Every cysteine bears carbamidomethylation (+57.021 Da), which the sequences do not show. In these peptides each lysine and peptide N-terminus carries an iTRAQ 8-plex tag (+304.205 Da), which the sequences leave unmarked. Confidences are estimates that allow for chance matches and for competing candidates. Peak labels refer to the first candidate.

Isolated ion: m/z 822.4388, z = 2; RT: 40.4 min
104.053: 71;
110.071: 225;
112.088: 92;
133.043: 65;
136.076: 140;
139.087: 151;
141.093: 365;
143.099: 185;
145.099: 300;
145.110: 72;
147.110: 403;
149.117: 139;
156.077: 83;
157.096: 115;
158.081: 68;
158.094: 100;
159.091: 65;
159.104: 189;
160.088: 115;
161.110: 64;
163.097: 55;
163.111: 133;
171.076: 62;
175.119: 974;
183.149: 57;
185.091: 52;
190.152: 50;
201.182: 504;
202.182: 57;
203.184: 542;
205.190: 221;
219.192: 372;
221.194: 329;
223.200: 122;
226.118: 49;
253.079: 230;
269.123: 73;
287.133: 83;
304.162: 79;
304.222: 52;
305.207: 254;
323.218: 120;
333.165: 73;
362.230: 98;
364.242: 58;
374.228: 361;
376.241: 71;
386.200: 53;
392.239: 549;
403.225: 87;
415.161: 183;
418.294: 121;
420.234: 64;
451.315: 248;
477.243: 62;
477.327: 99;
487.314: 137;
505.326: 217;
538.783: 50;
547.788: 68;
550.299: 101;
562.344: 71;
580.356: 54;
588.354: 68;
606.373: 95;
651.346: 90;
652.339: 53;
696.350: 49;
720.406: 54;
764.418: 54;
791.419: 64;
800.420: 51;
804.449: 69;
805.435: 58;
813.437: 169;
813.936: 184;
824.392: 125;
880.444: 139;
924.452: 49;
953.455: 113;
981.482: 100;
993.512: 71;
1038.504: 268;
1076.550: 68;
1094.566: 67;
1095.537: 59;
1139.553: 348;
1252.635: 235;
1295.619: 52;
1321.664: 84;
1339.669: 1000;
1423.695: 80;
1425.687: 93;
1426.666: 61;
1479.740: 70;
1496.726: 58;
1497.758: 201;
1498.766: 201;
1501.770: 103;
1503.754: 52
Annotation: 112.088 immonium R-NH3, 133.043 immonium C(cam), 158.094 y1-NH3, 175.119 y1, 287.133 y2-NH3, 304.162 y2, 386.200 y3-NH3, 392.239 b1, 403.225 y3, 477.327 a2, 487.314 b2-H2O, 505.326 b2, 550.299 y4, 606.373 b3, 651.346 y5, 720.406 b5, 764.418 y6, 813.437 precursor-H2O++, 813.936 precursor-NH3++, 880.444 b6, 924.452 y7, 981.482 y8, 1038.504 y9, 1094.566 b8, 1139.553 y10, 1252.635 y11
Sequences that fit: {"SLTGGCITFVER": "99%"}
Mods: only the fixed ones | Monoisotopic mass: 1642.8655 Da | Bonds covered: 11 of 11 | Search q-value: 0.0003 | Taxon: Penaeus vannamei | Neutral mass: 1642.863 Da | Order taken from the database: none

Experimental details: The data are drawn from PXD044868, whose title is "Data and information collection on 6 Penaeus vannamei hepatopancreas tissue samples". Organism: Penaeus vannamei. Conditions of this sample: material: hepatopancreas; treatment: white spot syndrome virus infection; time: 12 h post infection. The proteins underwent trypsin digestion. The instrument was Q Exactive HF.